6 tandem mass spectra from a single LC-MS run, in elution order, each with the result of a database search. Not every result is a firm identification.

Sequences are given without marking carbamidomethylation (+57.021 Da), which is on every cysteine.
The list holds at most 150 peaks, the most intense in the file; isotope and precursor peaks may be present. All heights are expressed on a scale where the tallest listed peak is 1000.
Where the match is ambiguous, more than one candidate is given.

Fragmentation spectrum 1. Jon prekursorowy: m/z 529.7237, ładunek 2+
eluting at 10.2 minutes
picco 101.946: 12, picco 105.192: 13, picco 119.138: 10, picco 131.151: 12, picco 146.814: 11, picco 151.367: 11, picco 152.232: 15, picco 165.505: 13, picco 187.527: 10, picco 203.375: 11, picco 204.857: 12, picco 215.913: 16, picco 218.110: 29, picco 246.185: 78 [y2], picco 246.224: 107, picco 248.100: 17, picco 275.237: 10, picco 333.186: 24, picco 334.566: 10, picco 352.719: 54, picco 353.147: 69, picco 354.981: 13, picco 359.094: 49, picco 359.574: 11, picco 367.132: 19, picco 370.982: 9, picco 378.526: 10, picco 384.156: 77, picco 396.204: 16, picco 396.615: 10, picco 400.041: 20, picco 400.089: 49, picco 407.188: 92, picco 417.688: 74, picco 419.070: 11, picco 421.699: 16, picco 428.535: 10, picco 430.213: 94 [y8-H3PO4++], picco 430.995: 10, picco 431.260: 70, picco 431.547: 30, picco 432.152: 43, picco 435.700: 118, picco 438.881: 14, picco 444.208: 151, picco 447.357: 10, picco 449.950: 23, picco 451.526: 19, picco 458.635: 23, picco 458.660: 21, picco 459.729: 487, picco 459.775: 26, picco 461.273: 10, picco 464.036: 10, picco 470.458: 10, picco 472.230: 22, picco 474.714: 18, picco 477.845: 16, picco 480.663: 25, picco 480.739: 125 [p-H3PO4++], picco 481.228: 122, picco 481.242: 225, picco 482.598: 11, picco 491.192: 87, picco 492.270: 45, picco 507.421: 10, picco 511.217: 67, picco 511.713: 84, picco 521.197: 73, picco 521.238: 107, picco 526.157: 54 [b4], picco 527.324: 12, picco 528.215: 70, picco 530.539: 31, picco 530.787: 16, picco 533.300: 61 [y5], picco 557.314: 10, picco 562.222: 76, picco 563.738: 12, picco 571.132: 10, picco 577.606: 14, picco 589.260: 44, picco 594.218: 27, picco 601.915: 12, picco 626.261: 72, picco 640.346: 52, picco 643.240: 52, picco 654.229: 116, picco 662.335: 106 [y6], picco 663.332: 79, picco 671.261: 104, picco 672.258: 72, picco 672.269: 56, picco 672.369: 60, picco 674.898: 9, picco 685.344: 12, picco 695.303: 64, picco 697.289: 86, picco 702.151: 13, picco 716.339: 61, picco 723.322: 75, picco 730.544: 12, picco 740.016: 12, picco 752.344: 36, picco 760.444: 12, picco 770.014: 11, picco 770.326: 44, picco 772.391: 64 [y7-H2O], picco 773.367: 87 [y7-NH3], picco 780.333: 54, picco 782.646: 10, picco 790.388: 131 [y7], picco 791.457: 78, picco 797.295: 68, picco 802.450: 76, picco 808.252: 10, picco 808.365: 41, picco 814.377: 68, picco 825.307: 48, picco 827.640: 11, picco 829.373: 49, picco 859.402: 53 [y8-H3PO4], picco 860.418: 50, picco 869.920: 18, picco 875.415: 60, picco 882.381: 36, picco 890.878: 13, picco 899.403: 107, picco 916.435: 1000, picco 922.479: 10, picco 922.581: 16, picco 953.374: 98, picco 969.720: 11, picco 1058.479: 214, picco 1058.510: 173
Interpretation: TS(+79.97)QETADVK
Reliability: moderate
Not ruled out: T(+79.97)SQETADVK (very low)
The peaks do not settle the modification site.

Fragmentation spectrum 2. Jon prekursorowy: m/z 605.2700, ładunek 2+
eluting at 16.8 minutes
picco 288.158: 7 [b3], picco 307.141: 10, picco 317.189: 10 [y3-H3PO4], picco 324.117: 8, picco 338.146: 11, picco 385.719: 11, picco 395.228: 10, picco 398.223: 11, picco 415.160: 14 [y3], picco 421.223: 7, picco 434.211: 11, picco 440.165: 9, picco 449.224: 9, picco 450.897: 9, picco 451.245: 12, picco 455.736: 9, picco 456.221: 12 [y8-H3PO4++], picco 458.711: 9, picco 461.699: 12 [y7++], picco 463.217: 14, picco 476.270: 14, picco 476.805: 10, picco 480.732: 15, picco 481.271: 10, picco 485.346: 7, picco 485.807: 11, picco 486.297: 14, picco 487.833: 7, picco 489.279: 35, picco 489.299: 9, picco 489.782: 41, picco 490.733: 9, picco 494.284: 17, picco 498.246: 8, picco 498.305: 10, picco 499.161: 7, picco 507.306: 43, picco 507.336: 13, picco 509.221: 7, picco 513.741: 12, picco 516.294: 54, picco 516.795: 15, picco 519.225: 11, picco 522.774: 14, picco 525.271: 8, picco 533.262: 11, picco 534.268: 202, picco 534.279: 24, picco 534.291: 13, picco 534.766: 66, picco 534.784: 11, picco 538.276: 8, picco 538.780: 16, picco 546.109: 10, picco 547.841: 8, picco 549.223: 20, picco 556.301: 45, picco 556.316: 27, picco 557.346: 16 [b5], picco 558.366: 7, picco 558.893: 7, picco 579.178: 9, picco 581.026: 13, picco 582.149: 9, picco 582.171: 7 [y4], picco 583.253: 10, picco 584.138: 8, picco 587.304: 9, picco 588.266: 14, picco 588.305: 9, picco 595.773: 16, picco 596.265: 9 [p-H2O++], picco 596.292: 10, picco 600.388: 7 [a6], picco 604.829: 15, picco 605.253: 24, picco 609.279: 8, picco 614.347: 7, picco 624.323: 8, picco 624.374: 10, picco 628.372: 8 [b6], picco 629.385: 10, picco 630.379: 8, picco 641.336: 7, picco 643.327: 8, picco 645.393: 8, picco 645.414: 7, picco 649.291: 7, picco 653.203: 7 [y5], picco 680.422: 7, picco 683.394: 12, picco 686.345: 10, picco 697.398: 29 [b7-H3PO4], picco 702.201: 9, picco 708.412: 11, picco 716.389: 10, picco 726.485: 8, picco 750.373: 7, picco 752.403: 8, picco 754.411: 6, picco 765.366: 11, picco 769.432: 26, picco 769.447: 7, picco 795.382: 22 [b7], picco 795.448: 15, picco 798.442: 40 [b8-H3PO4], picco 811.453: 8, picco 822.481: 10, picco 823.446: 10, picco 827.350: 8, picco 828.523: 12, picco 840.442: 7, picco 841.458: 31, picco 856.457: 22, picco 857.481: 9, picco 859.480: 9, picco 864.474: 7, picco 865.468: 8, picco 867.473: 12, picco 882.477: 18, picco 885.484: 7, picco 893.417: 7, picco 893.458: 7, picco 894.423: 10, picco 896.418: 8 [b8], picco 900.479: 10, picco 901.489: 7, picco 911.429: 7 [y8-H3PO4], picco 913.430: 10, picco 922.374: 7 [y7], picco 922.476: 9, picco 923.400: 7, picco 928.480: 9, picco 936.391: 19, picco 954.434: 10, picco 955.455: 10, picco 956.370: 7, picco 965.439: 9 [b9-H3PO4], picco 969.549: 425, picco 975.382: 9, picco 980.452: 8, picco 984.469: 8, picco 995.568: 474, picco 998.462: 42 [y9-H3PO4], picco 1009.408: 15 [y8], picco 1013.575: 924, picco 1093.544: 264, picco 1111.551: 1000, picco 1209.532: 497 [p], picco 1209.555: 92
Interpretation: LSSLRAS(+79.97)TS(+79.97)K
Reliability: moderate
Not ruled out: LSSLRAS(+79.97)T(+79.97)SK (very low)
The peaks do not settle the modification site.

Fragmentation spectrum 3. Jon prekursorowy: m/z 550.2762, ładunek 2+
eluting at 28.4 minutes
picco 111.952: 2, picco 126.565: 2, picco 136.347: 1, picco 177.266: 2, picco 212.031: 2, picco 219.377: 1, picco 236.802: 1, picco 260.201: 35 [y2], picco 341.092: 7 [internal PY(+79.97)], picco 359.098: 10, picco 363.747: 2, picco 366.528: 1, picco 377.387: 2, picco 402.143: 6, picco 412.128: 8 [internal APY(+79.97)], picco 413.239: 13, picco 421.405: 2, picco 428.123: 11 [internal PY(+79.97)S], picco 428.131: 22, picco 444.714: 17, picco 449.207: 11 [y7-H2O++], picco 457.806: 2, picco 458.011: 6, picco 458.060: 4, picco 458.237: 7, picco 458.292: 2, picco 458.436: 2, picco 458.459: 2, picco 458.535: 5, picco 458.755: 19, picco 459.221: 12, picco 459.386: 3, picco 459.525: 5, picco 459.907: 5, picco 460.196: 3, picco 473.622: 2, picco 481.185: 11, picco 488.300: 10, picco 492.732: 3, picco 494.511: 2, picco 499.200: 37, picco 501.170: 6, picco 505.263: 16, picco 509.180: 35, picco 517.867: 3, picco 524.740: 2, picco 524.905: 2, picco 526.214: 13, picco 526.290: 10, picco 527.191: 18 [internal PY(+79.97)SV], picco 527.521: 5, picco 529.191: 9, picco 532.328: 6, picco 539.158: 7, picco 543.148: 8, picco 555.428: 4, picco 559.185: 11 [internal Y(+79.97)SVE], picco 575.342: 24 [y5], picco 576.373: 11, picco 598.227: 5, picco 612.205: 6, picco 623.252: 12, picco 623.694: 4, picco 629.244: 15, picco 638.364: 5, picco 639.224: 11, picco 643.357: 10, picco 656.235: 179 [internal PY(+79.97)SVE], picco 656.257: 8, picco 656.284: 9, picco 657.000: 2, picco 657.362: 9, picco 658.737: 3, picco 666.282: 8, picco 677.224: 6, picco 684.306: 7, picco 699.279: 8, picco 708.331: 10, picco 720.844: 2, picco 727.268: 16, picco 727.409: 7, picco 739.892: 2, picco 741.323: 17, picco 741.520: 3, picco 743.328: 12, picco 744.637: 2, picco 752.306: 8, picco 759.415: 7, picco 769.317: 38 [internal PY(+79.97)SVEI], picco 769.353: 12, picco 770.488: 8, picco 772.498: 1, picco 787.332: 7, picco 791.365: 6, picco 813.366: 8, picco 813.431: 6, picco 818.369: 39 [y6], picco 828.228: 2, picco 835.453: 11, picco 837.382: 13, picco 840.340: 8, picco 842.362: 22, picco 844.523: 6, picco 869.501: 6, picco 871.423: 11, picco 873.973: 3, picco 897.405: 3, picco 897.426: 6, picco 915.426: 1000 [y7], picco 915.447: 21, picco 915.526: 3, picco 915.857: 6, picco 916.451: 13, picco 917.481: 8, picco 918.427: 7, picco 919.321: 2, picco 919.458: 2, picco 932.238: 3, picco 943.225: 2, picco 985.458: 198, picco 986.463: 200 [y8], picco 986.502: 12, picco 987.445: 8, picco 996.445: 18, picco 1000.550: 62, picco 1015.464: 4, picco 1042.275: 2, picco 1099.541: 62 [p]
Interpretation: IAPY(+79.97)SVEIK
Reliability: very high
Chemical formula: C48H79N10O17P
Intensity explained: 60%
Cleavages seen: 5 of 8

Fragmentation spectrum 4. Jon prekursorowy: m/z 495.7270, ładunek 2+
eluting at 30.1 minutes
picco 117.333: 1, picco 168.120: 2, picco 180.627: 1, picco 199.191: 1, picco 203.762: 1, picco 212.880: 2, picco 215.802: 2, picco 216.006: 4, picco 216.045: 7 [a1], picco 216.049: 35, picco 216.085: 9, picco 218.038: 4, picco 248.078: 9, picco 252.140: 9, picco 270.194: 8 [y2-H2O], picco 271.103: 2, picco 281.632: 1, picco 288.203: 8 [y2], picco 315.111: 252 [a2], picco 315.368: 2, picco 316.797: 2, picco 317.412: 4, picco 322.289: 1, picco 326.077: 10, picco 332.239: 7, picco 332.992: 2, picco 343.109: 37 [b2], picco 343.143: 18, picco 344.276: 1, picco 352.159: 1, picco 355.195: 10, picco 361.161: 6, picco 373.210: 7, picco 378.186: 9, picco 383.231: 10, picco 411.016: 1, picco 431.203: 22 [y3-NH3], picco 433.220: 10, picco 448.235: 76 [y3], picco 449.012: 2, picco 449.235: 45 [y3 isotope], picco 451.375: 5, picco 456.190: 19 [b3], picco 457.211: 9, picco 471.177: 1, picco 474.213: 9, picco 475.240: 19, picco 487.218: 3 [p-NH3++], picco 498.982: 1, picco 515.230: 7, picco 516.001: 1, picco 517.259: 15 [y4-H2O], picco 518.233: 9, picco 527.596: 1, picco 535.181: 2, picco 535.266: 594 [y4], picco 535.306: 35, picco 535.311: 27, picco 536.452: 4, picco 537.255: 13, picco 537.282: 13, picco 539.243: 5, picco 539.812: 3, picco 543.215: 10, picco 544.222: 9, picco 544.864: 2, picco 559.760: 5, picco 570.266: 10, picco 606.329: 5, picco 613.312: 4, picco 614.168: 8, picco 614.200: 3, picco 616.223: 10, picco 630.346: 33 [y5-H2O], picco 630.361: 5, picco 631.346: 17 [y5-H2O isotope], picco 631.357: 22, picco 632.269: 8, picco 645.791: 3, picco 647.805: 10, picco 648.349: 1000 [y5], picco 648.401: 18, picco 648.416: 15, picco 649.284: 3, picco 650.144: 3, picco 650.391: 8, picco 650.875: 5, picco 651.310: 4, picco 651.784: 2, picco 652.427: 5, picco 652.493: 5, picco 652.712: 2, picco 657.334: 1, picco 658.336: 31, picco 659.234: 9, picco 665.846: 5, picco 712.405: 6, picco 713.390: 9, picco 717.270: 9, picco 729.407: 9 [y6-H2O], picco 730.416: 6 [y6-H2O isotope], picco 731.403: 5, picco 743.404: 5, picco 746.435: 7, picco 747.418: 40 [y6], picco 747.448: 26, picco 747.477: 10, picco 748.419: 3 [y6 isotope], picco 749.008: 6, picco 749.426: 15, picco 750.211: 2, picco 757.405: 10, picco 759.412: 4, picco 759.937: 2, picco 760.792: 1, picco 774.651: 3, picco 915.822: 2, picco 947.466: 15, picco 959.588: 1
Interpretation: Y(+79.97)VLSCLR
Reliability: very high
Chemical formula: C40H68N11O14PS
Intensity explained: 75%
Cleavages seen: 5 of 6

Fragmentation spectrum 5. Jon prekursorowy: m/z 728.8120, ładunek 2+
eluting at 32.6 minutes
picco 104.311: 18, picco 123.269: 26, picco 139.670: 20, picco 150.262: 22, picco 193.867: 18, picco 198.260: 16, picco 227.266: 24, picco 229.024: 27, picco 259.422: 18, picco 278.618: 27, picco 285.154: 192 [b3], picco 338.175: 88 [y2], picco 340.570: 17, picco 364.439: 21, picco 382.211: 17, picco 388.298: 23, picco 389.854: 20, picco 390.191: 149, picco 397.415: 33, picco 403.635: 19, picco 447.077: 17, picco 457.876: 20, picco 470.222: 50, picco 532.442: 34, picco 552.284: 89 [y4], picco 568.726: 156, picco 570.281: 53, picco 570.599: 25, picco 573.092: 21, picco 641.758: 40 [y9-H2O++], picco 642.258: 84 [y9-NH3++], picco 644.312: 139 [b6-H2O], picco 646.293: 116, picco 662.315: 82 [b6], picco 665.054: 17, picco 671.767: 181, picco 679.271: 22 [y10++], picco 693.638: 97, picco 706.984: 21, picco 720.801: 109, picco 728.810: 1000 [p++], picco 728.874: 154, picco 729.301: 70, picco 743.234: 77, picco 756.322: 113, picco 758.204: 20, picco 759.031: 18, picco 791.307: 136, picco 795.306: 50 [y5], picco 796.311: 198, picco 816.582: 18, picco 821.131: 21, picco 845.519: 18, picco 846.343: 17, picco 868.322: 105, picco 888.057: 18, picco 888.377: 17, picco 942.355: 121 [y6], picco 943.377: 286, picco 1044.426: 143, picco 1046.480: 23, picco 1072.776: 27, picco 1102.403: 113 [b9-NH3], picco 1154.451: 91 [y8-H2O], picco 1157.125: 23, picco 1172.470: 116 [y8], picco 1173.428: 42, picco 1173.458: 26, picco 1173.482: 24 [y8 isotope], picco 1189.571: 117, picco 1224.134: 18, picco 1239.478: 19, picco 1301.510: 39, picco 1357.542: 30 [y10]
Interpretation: VGQETFY(+79.97)DVYR
Reliability: high
Chemical formula: C63H90N15O23P
Intensity explained: 42%
Cleavages seen: 6 of 10

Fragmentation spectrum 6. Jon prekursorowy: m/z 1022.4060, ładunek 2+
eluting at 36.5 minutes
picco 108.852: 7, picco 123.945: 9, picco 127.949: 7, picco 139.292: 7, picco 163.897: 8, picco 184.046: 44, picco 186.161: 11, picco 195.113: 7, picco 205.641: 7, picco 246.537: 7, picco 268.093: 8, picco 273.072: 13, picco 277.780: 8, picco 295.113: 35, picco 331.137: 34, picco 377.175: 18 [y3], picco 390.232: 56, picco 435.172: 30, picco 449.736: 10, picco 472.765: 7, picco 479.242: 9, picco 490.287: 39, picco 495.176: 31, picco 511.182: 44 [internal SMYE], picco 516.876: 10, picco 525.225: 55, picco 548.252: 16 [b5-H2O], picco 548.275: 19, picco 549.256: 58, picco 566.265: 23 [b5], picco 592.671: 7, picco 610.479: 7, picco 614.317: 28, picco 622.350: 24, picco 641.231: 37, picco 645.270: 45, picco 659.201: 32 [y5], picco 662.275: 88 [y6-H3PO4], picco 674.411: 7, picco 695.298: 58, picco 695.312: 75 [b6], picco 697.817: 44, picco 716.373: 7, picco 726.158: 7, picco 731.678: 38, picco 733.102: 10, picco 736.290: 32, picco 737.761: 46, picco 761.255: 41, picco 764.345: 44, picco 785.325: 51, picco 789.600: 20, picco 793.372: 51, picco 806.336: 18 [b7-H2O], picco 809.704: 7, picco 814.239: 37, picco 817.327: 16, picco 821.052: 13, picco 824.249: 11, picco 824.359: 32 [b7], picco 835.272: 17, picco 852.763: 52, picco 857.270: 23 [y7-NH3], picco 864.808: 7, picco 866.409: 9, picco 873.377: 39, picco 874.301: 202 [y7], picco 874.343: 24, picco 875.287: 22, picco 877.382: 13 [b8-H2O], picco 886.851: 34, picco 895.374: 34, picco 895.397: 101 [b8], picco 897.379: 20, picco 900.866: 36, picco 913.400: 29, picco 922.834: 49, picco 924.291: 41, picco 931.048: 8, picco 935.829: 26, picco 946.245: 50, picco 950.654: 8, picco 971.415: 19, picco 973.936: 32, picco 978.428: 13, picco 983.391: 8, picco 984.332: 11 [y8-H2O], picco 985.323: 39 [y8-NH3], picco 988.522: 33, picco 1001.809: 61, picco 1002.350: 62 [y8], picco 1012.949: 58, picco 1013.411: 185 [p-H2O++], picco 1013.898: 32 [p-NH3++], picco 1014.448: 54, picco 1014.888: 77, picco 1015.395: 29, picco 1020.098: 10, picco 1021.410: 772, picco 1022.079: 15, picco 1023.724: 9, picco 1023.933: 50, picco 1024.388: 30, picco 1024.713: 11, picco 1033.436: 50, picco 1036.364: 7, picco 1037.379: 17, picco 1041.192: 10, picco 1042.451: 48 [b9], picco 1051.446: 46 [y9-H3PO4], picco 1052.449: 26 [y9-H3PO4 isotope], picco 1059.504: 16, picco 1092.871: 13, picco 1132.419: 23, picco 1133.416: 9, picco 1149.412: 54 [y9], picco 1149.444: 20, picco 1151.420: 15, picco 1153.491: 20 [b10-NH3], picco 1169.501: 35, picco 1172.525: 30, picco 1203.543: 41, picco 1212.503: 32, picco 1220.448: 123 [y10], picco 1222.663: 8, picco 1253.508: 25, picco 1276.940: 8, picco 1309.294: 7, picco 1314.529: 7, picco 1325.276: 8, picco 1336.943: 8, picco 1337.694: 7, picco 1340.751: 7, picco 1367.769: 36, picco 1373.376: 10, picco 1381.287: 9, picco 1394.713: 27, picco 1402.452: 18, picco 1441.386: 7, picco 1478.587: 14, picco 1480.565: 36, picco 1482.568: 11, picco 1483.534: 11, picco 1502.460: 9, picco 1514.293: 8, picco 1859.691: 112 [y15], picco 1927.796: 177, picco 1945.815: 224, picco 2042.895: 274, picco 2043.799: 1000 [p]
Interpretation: ALSMYEEAFQNTS(+79.97)DSDR
Reliability: high
Not ruled out: ALSMYEEAFQNTSDS(+79.97)DR (very low)
The peaks do not settle the modification site.
Chemical formula: C81H123N22O36PS
Intensity explained: 36%
Cleavages seen: 9 of 16

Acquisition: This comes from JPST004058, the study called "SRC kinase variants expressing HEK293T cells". The sample under study is from Homo sapiens. Sample details: strain: HEK293T; material: cell lysate; extract: TiO2 phosphopeptide enrichment. The digestion used trypsin.